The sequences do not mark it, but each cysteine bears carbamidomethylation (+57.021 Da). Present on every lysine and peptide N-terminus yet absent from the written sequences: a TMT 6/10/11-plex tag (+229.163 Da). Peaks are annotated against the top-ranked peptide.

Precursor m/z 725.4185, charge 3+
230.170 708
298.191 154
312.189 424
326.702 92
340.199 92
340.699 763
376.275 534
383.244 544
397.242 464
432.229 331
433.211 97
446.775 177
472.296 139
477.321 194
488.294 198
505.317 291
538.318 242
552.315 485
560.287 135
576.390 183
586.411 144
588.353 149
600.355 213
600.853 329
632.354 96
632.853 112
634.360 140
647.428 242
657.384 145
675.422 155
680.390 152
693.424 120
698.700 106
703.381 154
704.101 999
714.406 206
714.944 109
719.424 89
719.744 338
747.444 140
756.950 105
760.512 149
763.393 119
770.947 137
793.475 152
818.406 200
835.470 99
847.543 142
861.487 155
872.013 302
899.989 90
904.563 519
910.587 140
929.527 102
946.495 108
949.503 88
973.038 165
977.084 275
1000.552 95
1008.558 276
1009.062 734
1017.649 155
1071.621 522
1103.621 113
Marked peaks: 376.275 y1 +K; 505.317 y2 +E; 634.360 y3 +E; 747.444 y4 +L; 861.487 y5 +N; 1071.621 y7 +PL; 714.944 y8²⁺ +K; 872.013 y10²⁺ +QW; 929.527 y11²⁺ +D; 432.229 b2 +SD; 560.287 b3 +Q; 1103.621 b5 +WK; 552.315 b5²⁺; 657.384 b7²⁺ +PL; 714.406 b8²⁺ +N; 770.947 b9²⁺ +L; 835.470 b10²⁺ +E; 899.989 b11²⁺ +E; 488.294 y2-NH3; 719.744 precursor-NH3³⁺; 230.170 whole tag
Leading candidate: SDQWKPLNLEEK
Confidence: 99%
Alternatives: none found
Formula: C90[13C]12H163N20[15N]3O28 | Calculated mass: 2173.2352 Da | Error: -0.7 ppm | Matched intensity: 34% | Backbone bonds with an ion: 10 of 11 | Measured neutral mass: 2173.234 Da

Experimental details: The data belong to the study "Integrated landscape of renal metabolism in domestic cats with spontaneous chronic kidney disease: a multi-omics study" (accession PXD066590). The sample comes from Felis catus. Recorded for this sample: material: kidney medulla. Digestion enzyme: trypsin. Instrument = Orbitrap Fusion Lumos.